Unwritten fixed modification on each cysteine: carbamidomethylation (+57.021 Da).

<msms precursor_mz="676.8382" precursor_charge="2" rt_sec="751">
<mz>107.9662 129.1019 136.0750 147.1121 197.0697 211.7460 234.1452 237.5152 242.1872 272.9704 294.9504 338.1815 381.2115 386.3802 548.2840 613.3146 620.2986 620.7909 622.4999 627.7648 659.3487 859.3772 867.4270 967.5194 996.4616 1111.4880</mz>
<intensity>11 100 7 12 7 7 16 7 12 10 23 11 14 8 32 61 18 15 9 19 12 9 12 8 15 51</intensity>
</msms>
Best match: LKDEENKDFSK (0.99)
PTMs: none | Molecular formula: C58H93N15O22 | Precursor error: -0.1 ppm | Share of listed intensity explained: 49% | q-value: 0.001 | Protein match: Bromodomain adjacent to zinc finger domain protein 1A (baz1a.S, A0A1L8EZM3) | Location: 682-692 | Precursor neutral mass: 1351.662 Da
Ions assigned: y1 at 147.1121, y2 at 234.1452, y3 at 381.2115, y7 at 867.4270, y8 at 996.4616, y9 at 1111.4880, y10²⁺ at 620.2986, b2 at 242.1872, y1-H2O at 129.1019

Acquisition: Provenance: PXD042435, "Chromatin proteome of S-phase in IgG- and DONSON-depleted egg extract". The biological source of the sample is Xenopus laevis. The sample: material: egg extract replicating chromatin; fraction: band 04. Cleavage enzyme: trypsin. Recorded on Orbitrap Fusion Lumos.